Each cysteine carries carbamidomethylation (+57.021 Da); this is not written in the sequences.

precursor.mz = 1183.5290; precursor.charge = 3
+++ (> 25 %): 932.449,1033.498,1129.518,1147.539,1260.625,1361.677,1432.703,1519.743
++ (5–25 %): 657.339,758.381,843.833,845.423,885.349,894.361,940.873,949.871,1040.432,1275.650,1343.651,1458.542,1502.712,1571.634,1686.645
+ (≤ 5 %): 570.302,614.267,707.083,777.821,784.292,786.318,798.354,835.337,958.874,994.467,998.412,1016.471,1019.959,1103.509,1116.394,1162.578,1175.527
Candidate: AAAETSENEHECELDTELSATLNTSSTSFTFR
Certainty: very high, 99%
PTMs: only the fixed ones
Calculated monoisotopic mass: 3547.5533 Da
Intensity explained: 90%
Cleavages seen: 17 of 31
Source protein: SAG-related sequence protein SRS48Q (TGRH88_038580, A0A7J6JXL1)
Taxon: Toxoplasma gondii
Neutral mass: 3547.565 Da
Labelled peaks: y4 at 570.302; y5 at 657.339; y6 at 758.381; b14++ at 786.318; b15++ at 843.833; y7 at 845.423; b9-H2O at 885.349; b16++ at 894.361; y8 at 932.449; b17-H2O++ at 949.871; b17++ at 958.874; y9-NH3 at 1016.471; y9 at 1033.498; b10 at 1040.432; y10-H2O at 1129.518; y10 at 1147.539; y11 at 1260.625; y12-H2O at 1343.651; y12 at 1361.677; y13 at 1432.703; b13 at 1458.542; y14-NH3 at 1502.712; y14 at 1519.743; b14 at 1571.634; b15 at 1686.645

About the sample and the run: Species in the dataset: Homo sapiens and Toxoplasma gondii RH. Sample details: strain: RH AP2XII-1 mAID / AP2XI-2 mAID; material: infected human foreskin fibroblast cells; genotype: AP2XII-1 and AP2XI-2 conditional double knockdown (auxin-inducible degron); treatment: indole-3-acetic acid (AP2 depletion); time: 48 h; medium: DMEM with 10% fetal bovine serum. Proteolytic enzyme: trypsin. Spectra from Q Exactive HF.